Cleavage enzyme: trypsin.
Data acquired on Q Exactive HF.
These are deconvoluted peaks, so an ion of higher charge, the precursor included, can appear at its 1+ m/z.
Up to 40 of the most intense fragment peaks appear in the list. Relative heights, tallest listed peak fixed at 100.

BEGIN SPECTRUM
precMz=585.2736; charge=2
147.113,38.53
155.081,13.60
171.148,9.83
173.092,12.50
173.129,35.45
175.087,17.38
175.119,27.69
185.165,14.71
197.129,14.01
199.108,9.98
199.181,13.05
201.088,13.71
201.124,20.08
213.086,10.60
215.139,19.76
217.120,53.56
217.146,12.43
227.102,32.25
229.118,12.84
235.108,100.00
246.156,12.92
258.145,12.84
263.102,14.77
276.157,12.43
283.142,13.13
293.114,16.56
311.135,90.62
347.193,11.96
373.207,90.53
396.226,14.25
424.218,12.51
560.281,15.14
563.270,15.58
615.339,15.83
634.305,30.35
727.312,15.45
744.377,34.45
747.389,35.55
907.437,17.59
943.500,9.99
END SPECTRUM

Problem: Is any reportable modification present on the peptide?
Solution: None to report.

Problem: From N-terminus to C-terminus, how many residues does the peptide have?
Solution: It has 9 residues.

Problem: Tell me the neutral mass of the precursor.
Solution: Take the m/z, subtract 1.00728, multiply what remains by 2, and you get 1168.533 Da.

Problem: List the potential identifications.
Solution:
1) DFYELEPEK (confidence 0.99)

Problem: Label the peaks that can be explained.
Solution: 147.113 is y1+ | 235.108 is a2+ | 258.145 is y2-H2O+ | 263.102 is b2+ | 276.157 is y2+ | 373.207 is y3+ | 615.339 is y5+ | 744.377 is y6+ | 907.437 is y7+

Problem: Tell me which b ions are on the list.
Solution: b2.

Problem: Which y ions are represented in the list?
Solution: y1, y2, y3, y5, y6 and y7.

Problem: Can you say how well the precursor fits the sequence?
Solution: The calculated m/z comes out at 585.2717, for an error of +3.3 ppm.